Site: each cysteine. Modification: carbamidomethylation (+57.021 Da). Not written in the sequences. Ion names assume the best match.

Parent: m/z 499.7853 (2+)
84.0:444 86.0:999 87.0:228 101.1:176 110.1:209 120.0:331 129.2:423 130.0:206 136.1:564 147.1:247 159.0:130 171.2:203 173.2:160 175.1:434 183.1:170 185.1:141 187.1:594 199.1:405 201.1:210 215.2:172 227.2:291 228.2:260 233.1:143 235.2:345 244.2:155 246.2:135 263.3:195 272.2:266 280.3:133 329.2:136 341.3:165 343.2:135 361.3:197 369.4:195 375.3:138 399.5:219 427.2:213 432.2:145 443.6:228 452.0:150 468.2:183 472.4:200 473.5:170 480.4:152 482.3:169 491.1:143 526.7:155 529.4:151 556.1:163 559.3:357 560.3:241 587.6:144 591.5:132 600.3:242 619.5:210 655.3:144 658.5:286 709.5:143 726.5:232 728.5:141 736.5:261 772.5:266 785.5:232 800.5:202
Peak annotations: {"175.1": "y1", "246.2": "y2", "343.2": "y3", "472.4": "y4", "600.3": "y5", "800.5": "y7", "199.1": "b2", "736.5": "b7-NH3", "171.2": "a2", "491.1": "precursor-H2O²⁺"}
Plausible peptides:
1. VVEAKEPAR (very likely, 85%)
2. another sequence or form (long shot, 15%)
Calculated mass: 997.5556 Da; Share of listed intensity explained: 16%; From protein: Uncharacterized protein (TGME49_273310, A0A125YTC4); Protein positions: 44-52; Precursor neutral mass: 997.556 Da; Order taken from the database: E3-A4

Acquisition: Sample origin: Toxoplasma gondii. Proteolysis was carried out with trypsin. These spectra were measured on Orbitrap Eclipse. Fragment tolerance: 0.5 m/z.